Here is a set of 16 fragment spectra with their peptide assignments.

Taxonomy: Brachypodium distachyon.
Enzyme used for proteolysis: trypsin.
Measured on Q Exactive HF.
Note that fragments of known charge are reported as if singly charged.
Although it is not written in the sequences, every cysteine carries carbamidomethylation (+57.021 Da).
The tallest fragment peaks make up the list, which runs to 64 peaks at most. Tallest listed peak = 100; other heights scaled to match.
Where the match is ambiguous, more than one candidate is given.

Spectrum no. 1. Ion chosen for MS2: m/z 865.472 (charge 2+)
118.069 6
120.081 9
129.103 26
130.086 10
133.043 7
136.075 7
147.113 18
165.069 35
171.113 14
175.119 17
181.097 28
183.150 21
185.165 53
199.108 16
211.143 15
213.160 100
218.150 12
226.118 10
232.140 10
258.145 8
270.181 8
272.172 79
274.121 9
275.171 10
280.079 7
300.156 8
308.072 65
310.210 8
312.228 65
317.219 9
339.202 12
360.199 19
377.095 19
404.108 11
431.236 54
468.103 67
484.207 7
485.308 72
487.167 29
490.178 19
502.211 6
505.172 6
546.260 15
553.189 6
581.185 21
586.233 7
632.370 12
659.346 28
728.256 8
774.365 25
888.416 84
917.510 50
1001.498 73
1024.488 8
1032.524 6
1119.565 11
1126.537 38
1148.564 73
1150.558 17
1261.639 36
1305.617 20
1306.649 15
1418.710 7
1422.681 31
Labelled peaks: 120.081 is imm(F), 129.103 is y1-18, 130.086 is y1-17, 147.113 is y1, 185.165 is a2, 213.160 is b2, 258.145 is y2-17, 270.181 is internal VIG, 275.171 is y2, 300.156 is internal IGE, 312.228 is b3, 339.202 is internal PIQ, 485.308 is y4, 632.370 is y5, 917.510 is y8, 1032.524 is y9, 1119.565 is y10, 1305.617 is y12, 1418.710 is y13
Sequence: IVVIGESDPTSFPIQK
ID confidence: 99%
Next best: nothing close
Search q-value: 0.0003
Protein: asparagine--tRNA ligase (BRADI_1g27450v3, I1GUE3)
Position in protein: 170-185
Species: Brachypodium distachyon

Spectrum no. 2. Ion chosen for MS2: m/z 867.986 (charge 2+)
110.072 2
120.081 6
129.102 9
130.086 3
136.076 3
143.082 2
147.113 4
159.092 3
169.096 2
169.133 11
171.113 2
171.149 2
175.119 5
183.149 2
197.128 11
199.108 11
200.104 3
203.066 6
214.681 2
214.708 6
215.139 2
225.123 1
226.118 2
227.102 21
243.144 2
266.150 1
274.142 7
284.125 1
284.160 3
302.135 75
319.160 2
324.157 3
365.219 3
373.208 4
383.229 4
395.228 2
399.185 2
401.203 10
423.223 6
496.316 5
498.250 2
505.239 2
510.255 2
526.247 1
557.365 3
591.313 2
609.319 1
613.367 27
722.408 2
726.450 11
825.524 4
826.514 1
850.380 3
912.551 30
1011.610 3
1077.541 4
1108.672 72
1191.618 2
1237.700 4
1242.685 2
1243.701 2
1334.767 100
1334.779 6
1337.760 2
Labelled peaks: 169.133 is internal VP-28, 175.119 is y1, 197.128 is internal VP, 199.108 is internal PE-28, 203.066 is b2, 227.102 is internal PE, 266.150 is internal PVS-18, 274.142 is a3, 284.125 is b3-18, 284.160 is internal PVS, 302.135 is b3, 324.157 is internal PEP, 373.208 is a4, 383.229 is internal PVSV, 401.203 is b4, 423.223 is internal VPEP, 496.316 is internal PVSVI, 510.255 is internal PEPVS, 613.367 is y5, 726.450 is y6, 825.524 is y7, 912.551 is y8, 1011.610 is y9, 1108.672 is y10, 1334.767 is y12
Sequence: SDVVPEPVSVIPVIER
ID confidence: 99%
Next best: nothing close
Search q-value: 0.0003
Protein: phosphoribosylformylglycinamidine synthase (LOC100822243, A0A0Q3JFG1)
Position in protein: 261-276
Species: Brachypodium distachyon

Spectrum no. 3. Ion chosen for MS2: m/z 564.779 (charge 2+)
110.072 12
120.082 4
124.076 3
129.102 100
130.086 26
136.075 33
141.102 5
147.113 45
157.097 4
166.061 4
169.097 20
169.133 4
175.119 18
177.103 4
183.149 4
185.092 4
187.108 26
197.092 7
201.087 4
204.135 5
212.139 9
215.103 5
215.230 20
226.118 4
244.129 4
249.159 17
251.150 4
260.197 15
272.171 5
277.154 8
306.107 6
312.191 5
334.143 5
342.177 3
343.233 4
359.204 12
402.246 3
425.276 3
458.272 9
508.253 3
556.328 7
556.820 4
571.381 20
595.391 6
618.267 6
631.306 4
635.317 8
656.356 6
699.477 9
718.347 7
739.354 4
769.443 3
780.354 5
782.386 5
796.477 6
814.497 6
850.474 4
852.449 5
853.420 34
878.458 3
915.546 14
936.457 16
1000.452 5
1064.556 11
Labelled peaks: 120.082 is imm(F), 175.119 is y1, 212.139 is b2-64, 342.177 is y3-17, 359.204 is y3, 635.317 is y5, 782.386 is y6, 853.420 is y7, 936.457 is y8-64, 1000.452 is y8
Sequence: KM[Oxidation]AFFEPSR
ID confidence: 90%
Next best: nothing close
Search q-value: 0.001
Protein: sulfate adenylyltransferase (BRADI_5g01950v3, I1IVU3)
Position in protein: 418-426
Species: Brachypodium distachyon

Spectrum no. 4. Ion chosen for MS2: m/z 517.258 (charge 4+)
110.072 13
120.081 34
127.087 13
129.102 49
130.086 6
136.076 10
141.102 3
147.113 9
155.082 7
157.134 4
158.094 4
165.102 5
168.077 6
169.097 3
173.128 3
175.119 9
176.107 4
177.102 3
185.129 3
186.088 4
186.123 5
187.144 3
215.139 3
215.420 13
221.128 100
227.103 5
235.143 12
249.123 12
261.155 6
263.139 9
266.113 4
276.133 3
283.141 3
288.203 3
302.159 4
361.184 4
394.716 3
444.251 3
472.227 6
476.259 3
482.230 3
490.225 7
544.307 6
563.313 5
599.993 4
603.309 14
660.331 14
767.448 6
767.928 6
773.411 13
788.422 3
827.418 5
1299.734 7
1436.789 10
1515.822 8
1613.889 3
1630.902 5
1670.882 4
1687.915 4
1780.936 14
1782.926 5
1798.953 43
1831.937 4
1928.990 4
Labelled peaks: 110.072 is imm(H), 158.094 is y1-17, 175.119 is y1, 302.159 is y5^2, 361.184 is y3, 394.716 is y7^2, 444.251 is y8^2, 490.225 is y4, 544.307 is y10^2, 603.309 is y5, 788.422 is y7, 1831.937 is y18
Sequence: M[Oxidation]SGGDHIHAGTVVGKLEGER
ID confidence: 90%
Next best: nothing close
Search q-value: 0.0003

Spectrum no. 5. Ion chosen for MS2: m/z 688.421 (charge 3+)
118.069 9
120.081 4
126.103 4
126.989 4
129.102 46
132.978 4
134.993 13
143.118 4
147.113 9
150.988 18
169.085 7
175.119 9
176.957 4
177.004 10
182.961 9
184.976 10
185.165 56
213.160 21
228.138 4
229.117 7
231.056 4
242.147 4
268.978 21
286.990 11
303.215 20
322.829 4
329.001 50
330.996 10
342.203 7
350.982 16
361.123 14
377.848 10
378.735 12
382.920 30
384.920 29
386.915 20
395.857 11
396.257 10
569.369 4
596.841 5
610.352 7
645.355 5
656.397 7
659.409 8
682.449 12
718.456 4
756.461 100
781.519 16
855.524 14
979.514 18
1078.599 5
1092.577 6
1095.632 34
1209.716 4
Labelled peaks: 129.102 is y1-18, 147.113 is y1, 342.203 is internal DIL, 378.735 is y7^2, 569.369 is b5, 610.352 is internal PGIKVD, 659.409 is y6, 682.449 is b6, 756.461 is y7, 781.519 is b7, 855.524 is y8, 1095.632 is b10
Sequence: KIVDILVEQGIVPGIKVDK
ID confidence: 90%
Next best: nothing close
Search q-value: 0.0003
Protein: Fructose-bisphosphate aldolase (LOC100836194, I1IN47)
Position in protein: 121-139
Species: Brachypodium distachyon

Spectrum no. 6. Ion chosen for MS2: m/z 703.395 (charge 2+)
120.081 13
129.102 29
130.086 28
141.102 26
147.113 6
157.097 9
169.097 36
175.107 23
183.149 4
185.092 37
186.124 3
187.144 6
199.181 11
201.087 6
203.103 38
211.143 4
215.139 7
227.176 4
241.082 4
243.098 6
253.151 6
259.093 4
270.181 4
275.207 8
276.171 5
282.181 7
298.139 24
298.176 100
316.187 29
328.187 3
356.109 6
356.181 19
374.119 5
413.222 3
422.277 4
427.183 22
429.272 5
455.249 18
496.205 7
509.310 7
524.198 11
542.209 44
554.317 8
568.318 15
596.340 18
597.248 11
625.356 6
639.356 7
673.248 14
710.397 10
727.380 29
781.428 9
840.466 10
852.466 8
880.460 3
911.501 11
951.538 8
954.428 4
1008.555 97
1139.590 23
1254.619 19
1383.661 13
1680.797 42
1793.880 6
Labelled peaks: 243.098 is b2, 328.187 is a3, 356.181 is b3, 455.249 is b4, 554.317 is b5, 568.318 is y6, 625.356 is b6, 639.356 is y7, 710.397 is y8, 781.428 is y9, 852.466 is y10, 951.538 is y11
Sequence: [Acetyl]-AELVVAAAAPAPAGR
ID confidence: 90%
Next best: nothing close
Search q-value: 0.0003
Protein: UDP-N-acetylglucosamine pyrophosphorylase (LOC100834220, I1I1X3)
Position in protein: 2-16
Species: Brachypodium distachyon

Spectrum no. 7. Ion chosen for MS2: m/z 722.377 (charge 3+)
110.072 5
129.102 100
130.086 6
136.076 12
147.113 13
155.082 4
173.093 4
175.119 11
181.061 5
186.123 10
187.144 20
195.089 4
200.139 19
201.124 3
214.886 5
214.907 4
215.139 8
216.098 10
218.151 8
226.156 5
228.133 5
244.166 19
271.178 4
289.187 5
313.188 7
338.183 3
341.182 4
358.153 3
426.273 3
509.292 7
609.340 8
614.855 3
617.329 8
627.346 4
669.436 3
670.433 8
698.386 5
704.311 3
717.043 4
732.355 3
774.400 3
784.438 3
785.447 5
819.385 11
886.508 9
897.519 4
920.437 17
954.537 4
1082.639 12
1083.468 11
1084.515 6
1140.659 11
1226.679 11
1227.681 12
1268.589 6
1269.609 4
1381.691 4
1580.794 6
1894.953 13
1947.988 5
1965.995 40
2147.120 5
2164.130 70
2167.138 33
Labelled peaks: 129.102 is y1-18, 130.086 is y1-17, 136.076 is imm(Y), 147.113 is y1, 200.139 is b2, 201.124 is y2-17, 218.151 is y2, 271.178 is b3, 289.187 is y3, 313.188 is internal LAQ, 426.273 is internal LAQL, 617.329 is y7, 732.355 is y8, 784.438 is b8, 819.385 is y9, 897.519 is b9, 920.437 is y10, 954.537 is b10, 1082.639 is b11, 1227.681 is b12-18, 1381.691 is y14, 1580.794 is y16, 1894.953 is y19, 1947.988 is b20, 1965.995 is y20
Sequence: AKANSLAQLGKYTSDGEAAAAK
ID confidence: 99%
Next best: nothing close
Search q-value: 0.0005
Protein: Fructose-bisphosphate aldolase (LOC100836194, I1IN47)
Position in protein: 357-378
Species: Brachypodium distachyon

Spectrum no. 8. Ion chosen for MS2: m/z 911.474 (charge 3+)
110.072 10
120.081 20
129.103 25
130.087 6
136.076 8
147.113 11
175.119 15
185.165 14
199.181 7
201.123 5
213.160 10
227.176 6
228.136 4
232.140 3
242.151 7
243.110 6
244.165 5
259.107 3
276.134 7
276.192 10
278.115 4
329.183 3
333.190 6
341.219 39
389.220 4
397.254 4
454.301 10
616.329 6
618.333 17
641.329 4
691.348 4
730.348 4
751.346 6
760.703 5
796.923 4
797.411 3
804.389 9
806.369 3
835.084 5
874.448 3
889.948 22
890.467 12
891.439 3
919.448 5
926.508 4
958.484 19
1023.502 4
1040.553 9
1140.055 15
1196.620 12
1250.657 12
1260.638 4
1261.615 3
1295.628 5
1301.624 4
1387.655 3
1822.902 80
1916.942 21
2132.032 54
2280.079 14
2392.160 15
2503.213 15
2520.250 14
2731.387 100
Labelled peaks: 110.072 is imm(H), 120.081 is imm(F), 136.076 is imm(Y), 175.119 is y1, 185.165 is a2, 201.123 is internal TV, 213.160 is b2, 228.136 is internal VQ, 232.140 is y2, 242.151 is internal QL, 333.190 is y3, 341.219 is b3, 389.220 is internal QLF, 454.301 is b4, 618.333 is y5, 796.923 is y14^2, 889.948 is y16^2, 958.484 is y17^2, 1140.055 is y20^2, 1260.638 is y22^2, 2132.032 is y19, 2503.213 is y22-17, 2520.250 is y22
Sequence: LVQLFSEHGEVLNATVVYDRETGR
ID confidence: 90%
Next best: nothing close
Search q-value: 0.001
Protein: RRM domain-containing protein (LOC100821951, I1I9E3)
Position in protein: 218-241
Species: Brachypodium distachyon

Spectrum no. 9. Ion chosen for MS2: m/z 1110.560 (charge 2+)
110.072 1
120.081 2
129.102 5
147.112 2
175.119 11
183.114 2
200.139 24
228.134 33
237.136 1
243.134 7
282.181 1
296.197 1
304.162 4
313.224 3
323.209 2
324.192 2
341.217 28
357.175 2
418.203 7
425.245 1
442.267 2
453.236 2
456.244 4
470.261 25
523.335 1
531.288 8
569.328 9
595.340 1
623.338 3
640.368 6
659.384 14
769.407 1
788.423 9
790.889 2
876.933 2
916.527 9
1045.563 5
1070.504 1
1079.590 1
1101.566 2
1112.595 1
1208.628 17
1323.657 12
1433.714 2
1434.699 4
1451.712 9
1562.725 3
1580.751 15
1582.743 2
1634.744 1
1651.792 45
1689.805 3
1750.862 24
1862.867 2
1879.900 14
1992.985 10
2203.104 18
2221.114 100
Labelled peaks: 175.119 is y1, 200.139 is a2, 228.134 is b2, 243.134 is internal IE, 304.162 is y2, 313.224 is a3, 323.209 is b3-18, 324.192 is b3-17, 341.217 is b3, 357.175 is internal LNE, 418.203 is y3, 442.267 is a4, 453.236 is b4-17, 470.261 is b4, 531.288 is y4, 569.328 is b5, 623.338 is b6-17, 640.368 is b6, 659.384 is y5, 769.407 is b7, 788.423 is y6, 790.889 is y12^2, 916.527 is y7, 1045.563 is y8, 1101.566 is parent-18^2, 1208.628 is y9, 1323.657 is y10, 1433.714 is y11-18, 1434.699 is y11-17, 1451.712 is y11, 1580.751 is y12, 1651.792 is y13, 1750.862 is y14, 1862.867 is y15-17, 1879.900 is y15, 1992.985 is y16
Sequence: NLIEVAEQDYEKEKLNER
ID confidence: 99%
Next best: nothing close
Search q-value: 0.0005
Protein: RuBisCO large subunit-binding protein subunit beta, chloroplastic (LOC100837414, I1H1D0)
Position in protein: 404-421
Species: Brachypodium distachyon

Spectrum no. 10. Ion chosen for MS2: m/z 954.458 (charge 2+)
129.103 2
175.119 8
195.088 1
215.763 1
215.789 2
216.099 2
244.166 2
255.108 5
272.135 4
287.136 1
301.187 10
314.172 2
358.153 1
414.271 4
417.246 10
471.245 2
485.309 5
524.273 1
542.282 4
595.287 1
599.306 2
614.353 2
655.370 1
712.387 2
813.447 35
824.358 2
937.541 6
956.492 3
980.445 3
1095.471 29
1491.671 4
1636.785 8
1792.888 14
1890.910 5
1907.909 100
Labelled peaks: 175.119 is y1, 255.108 is b2-17, 272.135 is b2, 287.136 is y2-17, 417.246 is y3, 471.245 is internal LDIE, 595.287 is b5, 813.447 is y7, 980.445 is b8, 1095.471 is b9, 1491.671 is b13, 1636.785 is y14, 1792.888 is y15, 1907.909 is parent
Sequence: DRPPEQEQDPALDIER
ID confidence: 90%
Next best: nothing close
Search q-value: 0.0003
Protein: Translation initiation factor IF-3 (LOC100826551, I1IDE7)
Position in protein: 77-92
Species: Brachypodium distachyon

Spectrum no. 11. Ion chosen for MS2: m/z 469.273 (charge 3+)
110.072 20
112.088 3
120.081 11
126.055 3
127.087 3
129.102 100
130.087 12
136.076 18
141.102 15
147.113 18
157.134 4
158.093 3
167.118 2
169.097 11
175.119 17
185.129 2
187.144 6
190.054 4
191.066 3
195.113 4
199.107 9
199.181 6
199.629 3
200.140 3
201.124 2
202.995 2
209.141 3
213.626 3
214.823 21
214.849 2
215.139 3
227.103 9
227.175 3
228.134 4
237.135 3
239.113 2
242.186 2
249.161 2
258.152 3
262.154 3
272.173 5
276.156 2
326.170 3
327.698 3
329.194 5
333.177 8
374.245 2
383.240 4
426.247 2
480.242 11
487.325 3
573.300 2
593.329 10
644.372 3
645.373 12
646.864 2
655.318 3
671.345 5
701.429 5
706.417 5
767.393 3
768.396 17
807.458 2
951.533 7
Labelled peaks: 120.081 is imm(F), 129.102 is y1-18, 130.087 is y1-17, 147.113 is y1, 242.186 is b2, 276.156 is y2, 333.177 is y3, 480.242 is y4, 593.329 is y5, 646.864 is y11^2, 706.417 is y6, 807.458 is y7
Sequence: LKNDKTLLFGEK
ID confidence: 99%
Next best: nothing close
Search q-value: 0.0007
Protein: Glyceraldehyde-3-phosphate dehydrogenase (LOC100845915, I1I0M3)
Position in protein: 63-74
Species: Brachypodium distachyon

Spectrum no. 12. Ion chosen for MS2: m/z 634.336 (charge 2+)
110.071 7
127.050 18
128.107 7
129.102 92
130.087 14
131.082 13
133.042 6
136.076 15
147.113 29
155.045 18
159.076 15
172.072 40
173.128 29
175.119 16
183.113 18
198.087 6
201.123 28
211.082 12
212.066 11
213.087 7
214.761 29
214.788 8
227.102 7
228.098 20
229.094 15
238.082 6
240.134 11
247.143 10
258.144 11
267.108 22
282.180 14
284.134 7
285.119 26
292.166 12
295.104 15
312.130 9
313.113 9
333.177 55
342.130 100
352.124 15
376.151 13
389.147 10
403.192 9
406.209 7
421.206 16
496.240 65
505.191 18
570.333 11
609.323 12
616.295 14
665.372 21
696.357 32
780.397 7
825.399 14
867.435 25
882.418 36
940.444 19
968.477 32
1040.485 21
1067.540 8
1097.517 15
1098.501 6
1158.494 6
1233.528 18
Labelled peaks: 173.128 is a2, 175.119 is y1, 183.113 is b2-18, 201.123 is b2, 282.180 is b3-18, 665.372 is y6, 780.397 is y7, 867.435 is y8, 968.477 is y9, 1067.540 is y10
Sequence: VTVTSDGAFSKR
ID confidence: 99%
Next best: nothing close
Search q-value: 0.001

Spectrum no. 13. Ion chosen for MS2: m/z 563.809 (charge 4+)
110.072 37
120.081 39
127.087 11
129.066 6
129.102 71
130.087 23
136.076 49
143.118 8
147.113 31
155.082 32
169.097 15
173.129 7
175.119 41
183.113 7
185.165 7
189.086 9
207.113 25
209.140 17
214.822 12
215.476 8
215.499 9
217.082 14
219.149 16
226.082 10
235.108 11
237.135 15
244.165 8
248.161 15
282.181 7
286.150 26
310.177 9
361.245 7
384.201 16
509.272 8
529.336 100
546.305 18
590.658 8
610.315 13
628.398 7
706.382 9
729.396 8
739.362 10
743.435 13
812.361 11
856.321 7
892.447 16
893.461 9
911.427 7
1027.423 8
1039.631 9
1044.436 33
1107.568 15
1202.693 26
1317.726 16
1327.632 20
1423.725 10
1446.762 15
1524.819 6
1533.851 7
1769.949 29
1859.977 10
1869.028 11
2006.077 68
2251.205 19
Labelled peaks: 110.072 is imm(H), 120.081 is imm(F), 129.102 is y1-18, 130.087 is y1-17, 147.113 is y1, 219.149 is a2, 384.201 is b3, 590.658 is y17^3, 1524.819 is y14, 1769.949 is y17, 1869.028 is y18, 2006.077 is y19
Sequence: FVHVSSAGVTRPERPGLDLSK
ID confidence: 90%
Next best: nothing close
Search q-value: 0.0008
Protein: NAD(P)-binding domain-containing protein (LOC100826457, I1HZ33)
Position in protein: 440-460
Species: Brachypodium distachyon

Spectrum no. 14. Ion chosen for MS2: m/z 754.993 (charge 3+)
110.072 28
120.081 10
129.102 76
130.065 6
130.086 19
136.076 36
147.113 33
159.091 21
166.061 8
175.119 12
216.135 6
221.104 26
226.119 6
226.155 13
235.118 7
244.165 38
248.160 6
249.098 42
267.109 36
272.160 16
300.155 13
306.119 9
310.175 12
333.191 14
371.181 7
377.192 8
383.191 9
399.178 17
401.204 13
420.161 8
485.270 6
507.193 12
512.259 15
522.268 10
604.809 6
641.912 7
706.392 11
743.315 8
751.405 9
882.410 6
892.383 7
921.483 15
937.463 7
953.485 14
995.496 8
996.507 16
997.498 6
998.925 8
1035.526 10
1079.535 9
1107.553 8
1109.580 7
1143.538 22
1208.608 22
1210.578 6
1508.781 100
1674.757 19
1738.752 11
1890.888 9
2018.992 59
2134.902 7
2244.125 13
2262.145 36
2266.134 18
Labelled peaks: 110.072 is imm(H), 129.102 is y1-18, 130.086 is y1-17, 136.076 is imm(Y), 147.113 is y1, 159.091 is imm(W), 249.098 is b2-18, 267.109 is b2, 306.119 is b3-18, 333.191 is y2, 377.192 is internal GRY, 420.161 is b4-18, 507.193 is b5-18, 892.383 is b15^2, 998.925 is y16^2, 1079.535 is y8-64, 1143.538 is y8, 1674.757 is y13-64, 1738.752 is y13
Sequence: EHGNSPGYYDGRYWTM[Oxidation]WK
ID confidence: 90%
Next best: nothing close
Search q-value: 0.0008
Protein: Ribulose bisphosphate carboxylase small subunit, chloroplastic (LOC100845819, I1I3X4)
Position in protein: 100-117
Species: Brachypodium distachyon

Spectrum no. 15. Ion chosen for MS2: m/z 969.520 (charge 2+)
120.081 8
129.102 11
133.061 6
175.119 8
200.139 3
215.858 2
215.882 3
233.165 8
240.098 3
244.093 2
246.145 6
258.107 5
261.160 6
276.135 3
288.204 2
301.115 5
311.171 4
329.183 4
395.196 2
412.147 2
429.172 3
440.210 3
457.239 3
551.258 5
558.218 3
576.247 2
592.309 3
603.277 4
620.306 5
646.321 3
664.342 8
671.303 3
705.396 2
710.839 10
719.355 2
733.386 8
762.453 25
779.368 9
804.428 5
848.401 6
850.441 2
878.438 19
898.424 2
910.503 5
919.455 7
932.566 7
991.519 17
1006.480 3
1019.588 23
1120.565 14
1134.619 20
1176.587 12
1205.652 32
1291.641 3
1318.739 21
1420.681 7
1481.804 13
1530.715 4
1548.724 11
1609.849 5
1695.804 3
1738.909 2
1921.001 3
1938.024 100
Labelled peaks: 175.119 is y1, 200.139 is b2, 240.098 is internal EQ-18, 258.107 is internal EQ, 288.204 is y2, 311.171 is b3-18, 329.183 is b3, 440.210 is b4-17, 457.239 is b4, 592.309 is a5, 603.277 is b5-17, 620.306 is b5, 705.396 is a6, 733.386 is b6, 762.453 is y6, 804.428 is b7, 919.455 is b8, 932.566 is y8, 1006.480 is b9, 1019.588 is y9, 1134.619 is y10, 1176.587 is b11, 1205.652 is y11, 1318.739 is y12, 1481.804 is y13, 1609.849 is y14, 1738.909 is y15
Sequence: KAEQYLADSGLPYTIIR
ID confidence: 99%
Next best: nothing close
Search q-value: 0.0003
Protein: NAD(P)-binding domain-containing protein (LOC100824992, I1HMZ2)
Position in protein: 195-211
Species: Brachypodium distachyon

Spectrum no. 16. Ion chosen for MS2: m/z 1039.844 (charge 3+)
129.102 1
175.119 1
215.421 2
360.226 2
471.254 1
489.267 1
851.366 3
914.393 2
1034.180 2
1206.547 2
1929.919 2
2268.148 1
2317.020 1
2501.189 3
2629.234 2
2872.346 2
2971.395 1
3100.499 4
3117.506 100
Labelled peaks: 129.102 is y1-18, 360.226 is y3, 471.254 is y4-18, 489.267 is y4, 851.366 is b9, 1034.180 is parent-17^3, 1206.547 is b13, 1929.919 is b21, 2317.020 is b24, 2501.189 is b26, 2629.234 is b27, 2872.346 is b29, 2971.395 is b30, 3117.506 is parent
Sequence: GRGGSTGYDNAVALPAGGRGDEEELAKENVK
ID confidence: 90%
Next best: nothing close
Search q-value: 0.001
Protein: 33 kDa subunit of oxygen evolving system of photosystem II (LOC100827507, I1H3F3)
Position in protein: 242-272
Species: Brachypodium distachyon